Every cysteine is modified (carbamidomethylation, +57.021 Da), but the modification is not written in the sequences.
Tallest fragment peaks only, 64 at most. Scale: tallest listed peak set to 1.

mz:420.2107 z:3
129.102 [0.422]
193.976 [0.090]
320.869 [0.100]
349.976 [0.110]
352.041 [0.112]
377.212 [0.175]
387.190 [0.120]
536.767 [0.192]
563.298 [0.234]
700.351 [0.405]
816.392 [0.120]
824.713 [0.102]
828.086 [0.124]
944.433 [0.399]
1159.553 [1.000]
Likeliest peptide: VSKEDHWTTR (almost certain, 99%)
Modified residues: none | Chemical formula: C54H83N17O18 | Backbone bonds with an ion: 6 of 9 | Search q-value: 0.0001 | From protein: Protein anon-37Cs-like isoform X1 (LOC113508941, A0A7E5X3Y2) | Location: 338-347 | Organism: Trichoplusia ni | Observed mass: 1257.610 Da
Fragment matches:
y_3: 377.212
y_4: 563.298
y_5: 700.351
y_7: 944.433
y_8²⁺: 536.767
y_9: 1159.553
y_9³⁺: 387.190

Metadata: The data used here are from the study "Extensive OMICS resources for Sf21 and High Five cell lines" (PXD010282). Species listed for the study: Spodoptera frugiperda and Trichoplusia ni. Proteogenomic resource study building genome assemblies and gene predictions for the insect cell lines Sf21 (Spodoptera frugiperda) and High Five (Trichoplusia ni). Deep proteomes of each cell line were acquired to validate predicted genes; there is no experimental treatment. Sample conditions: strain: High Five; material: cells; extract: tryptic peptides, high pH reversed-phase prefractionated; method: MaxQuant Andromeda peak list, HCD FTMS. The digest was prepared with trypsin. These are deconvoluted peaks, so an ion of higher charge, the precursor included, can appear at its 1+ m/z.